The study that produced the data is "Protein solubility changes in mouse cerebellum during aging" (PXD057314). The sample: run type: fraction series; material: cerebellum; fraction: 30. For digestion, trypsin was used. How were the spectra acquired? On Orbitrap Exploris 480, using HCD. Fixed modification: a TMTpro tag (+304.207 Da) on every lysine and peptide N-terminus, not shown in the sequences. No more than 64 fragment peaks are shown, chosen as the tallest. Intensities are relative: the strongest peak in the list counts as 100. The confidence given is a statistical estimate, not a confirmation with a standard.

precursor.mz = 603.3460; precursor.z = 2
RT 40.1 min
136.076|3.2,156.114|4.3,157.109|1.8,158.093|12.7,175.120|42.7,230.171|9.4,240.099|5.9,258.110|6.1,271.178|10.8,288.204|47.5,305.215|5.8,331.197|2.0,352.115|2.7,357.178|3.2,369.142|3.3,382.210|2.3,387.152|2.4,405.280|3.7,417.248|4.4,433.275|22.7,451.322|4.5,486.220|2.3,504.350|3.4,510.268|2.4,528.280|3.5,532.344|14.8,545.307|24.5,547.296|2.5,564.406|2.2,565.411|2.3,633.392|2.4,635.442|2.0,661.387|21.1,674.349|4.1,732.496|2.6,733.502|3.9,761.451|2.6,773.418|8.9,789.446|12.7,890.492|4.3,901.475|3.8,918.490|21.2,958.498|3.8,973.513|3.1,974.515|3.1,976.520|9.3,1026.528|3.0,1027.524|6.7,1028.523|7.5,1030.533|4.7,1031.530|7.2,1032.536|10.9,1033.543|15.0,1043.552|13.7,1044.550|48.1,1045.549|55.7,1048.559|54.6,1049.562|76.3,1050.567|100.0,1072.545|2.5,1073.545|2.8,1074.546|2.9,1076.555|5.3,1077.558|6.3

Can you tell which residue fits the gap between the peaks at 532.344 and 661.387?
The match is glutamate (E): gap 129.043, residue mass 129.043.

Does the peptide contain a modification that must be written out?
The answer is no.

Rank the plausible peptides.
QVEQELR
How sure: 99%
Not ruled out: none close

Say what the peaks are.
y1-H2O 157.11; y1-NH3 158.09; y1 175.12; y2-NH3 271.18; y2 288.20; cleaved tag 305.22; internal VEQ 357.18; internal EQE-H2O 369.14; internal EQE 387.15; a1 405.28; y3 417.25; b1 433.28; internal VEQE 486.22; a2 504.35; y4-NH3 528.28; b2 532.34; y4 545.31; a3 633.39; b3 661.39; y5 674.35; a4 761.45; y6 773.42; b4 789.45; a5 890.49; b5 918.49

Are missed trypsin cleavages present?
No missed sites.

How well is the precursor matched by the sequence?
The calculated m/z comes out at 603.3441, for an error of +3.2 ppm.